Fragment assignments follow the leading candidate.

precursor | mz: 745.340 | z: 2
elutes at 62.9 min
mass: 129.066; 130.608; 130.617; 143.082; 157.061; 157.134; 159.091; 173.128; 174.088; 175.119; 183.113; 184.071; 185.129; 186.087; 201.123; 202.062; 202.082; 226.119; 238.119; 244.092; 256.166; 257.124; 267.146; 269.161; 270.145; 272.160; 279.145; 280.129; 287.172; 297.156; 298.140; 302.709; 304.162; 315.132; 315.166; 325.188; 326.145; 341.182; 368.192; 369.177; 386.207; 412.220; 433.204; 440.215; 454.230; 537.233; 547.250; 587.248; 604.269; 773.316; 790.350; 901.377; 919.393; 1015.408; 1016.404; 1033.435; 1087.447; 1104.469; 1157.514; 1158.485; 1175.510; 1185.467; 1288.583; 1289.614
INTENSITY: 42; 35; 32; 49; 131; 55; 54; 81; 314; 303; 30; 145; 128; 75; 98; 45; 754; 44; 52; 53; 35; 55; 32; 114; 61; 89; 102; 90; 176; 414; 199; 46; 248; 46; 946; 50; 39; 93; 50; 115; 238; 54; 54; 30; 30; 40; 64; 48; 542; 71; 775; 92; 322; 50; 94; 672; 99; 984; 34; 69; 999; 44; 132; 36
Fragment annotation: 143.08 = internal-AA; 157.13 = internal-LA-CO; 159.09 = immonium W; 173.13 = internal-SL-CO; 174.09 = a2; 175.12 = y1; 183.11 = internal-SL-H2O; 184.07 = b2-H2O; 185.13 = internal-LA; 186.09 = internal-AN; 201.12 = internal-SL; 202.08 = b2; 244.09 = internal-NE; 256.17 = internal-LAA; 257.12 = internal-AAN; 272.16 = internal-SLA; 287.17 = a3; 297.16 = b3-H2O; 298.14 = b3-NH3; 304.16 = y2; 315.13 = internal-ANE; 315.17 = b3; 368.19 = b4-H2O; 369.18 = b4-NH3; 386.21 = b4; 433.20 = y3; 440.22 = b5-NH3; 547.25 = y4; 587.25 = y5-NH3; 604.27 = y5; 773.32 = y6-NH3; 790.35 = y6; 901.38 = y7-H2O; 919.39 = y7; 1016.40 = y8-NH3; 1033.44 = y8; 1087.45 = y9-NH3; 1104.47 = y9; 1158.49 = y10-NH3; 1175.51 = y10; 1288.58 = y11
Best hit: NSLAANEWGNEER (99%)
Theoretical neutral mass: 1488.6593 Da
Explained intensity: 88%
Protein's organism: Caenorhabditis elegans
Observed mass: 1488.665 Da
Residues whose order the peaks leave open: N1-S2

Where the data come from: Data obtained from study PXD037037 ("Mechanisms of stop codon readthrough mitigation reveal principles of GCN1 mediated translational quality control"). Species listed for the study: Caenorhabditis elegans and Homo sapiens. The digestion used trypsin. The measurements used Q Exactive HF as the mass spectrometer and HCD for fragmentation.